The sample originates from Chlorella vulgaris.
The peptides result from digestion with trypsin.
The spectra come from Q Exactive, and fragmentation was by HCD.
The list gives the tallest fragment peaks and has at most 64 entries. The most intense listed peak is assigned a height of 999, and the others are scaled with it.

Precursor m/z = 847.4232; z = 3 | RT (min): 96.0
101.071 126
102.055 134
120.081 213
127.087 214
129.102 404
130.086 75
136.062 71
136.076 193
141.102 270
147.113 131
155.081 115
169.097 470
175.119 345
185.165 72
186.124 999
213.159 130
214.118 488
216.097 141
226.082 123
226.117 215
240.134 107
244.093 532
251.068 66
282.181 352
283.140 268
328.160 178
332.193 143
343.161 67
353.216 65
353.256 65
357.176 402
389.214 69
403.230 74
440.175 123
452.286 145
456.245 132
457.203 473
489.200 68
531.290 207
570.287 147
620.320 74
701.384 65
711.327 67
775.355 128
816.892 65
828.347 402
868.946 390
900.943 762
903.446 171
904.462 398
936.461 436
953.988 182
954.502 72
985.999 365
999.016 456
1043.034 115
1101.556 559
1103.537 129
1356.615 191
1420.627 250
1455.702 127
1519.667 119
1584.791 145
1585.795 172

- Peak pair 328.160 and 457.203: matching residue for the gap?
  The spacing of 129.043 matches glutamate (E), whose residue mass is 129.043.

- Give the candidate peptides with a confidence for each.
  NVNEIVAPALVGM[+15.9949]DPTKQEEVDR - 0.99

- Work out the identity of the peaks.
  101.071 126 immonium Q
102.055 134 immonium E
120.081 213 n/a
127.087 214 n/a
129.102 404 n/a
130.086 75 n/a
136.062 71 n/a
136.076 193 n/a
141.102 270 n/a
147.113 131 n/a
155.081 115 n/a
169.097 470 n/a
175.119 345 y1
185.165 72 n/a
186.124 999 a2
213.159 130 n/a
214.118 488 b2
216.097 141 n/a
226.082 123 n/a
226.117 215 n/a
240.134 107 APA internal
244.093 532 n/a
251.068 66 n/a
282.181 352 PAL internal
283.140 268 n/a
328.160 178 b3
332.193 143 n/a
343.161 67 VNE internal
353.216 65 APAL internal
353.256 65 n/a
357.176 402 NEI internal
389.214 69 y3
403.230 74 n/a
440.175 123 b4-NH3
452.286 145 n/a
456.245 132 VNEI internal
457.203 473 b4
489.200 68 n/a
531.290 207 n/a
570.287 147 b5
620.320 74 n/a
701.384 65 n/a
711.327 67 n/a
775.355 128 y6
816.892 65 y14 2+
828.347 402 n/a
868.946 390 y16-CH4SO 2+
900.943 762 y16 2+
903.446 171 y7
904.462 398 y17-CH4SO 2+
936.461 436 y17 2+
953.988 182 n/a
954.502 72 n/a
985.999 365 y18 2+
999.016 456 n/a
1043.034 115 n/a
1101.556 559 y9
1103.537 129 n/a
1356.615 191 n/a
1420.627 250 y12
1455.702 127 y13-CH4SO
1519.667 119 n/a
1584.791 145 n/a
1585.795 172 n/a

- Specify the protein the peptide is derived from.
  phosphopyruvate hydratase (D9Q98_009541, A0A9D4TFD6), residues 111 to 133.